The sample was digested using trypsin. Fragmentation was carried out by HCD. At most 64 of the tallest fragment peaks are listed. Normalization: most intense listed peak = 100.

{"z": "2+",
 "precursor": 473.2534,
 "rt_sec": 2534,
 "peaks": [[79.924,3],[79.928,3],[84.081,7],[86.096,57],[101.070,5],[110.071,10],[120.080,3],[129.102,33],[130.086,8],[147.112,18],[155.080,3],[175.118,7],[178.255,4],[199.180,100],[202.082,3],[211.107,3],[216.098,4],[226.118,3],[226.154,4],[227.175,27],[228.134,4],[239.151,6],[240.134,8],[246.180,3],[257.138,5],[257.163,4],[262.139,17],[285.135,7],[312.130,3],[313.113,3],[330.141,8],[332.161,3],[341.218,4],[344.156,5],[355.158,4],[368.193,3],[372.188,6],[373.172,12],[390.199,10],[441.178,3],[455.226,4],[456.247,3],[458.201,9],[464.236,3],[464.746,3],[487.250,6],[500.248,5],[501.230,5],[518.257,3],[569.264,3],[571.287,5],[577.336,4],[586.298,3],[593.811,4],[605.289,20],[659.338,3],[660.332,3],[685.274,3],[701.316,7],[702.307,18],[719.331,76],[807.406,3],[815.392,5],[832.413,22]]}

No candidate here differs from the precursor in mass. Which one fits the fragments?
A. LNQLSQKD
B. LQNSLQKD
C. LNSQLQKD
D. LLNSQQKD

LLNSQQKD, listed as D.

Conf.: 99%
Peaks accounted for: {"imm(K-17)": 84.081, "imm(L/I)": 86.096, "imm(Q)": 101.070, "a2": 199.180, "internal-NS": 202.082, "internal-SQ": 216.098, "b2": 227.175, "internal-LN": 228.134, "y2": 262.139, "internal-NSQ-18": 312.130, "internal-NSQ": 330.141, "b3": 341.218, "internal-SQQ": 344.156, "y3-18": 372.188, "y3-17": 373.172, "y3": 390.199, "internal-NSQQ": 458.201, "y4-18": 500.248, "y4-17": 501.230, "y4": 518.257, "y5": 605.289, "y6-18": 701.316, "y6-17": 702.307, "y6": 719.331, "y7-17": 815.392, "y7": 832.413}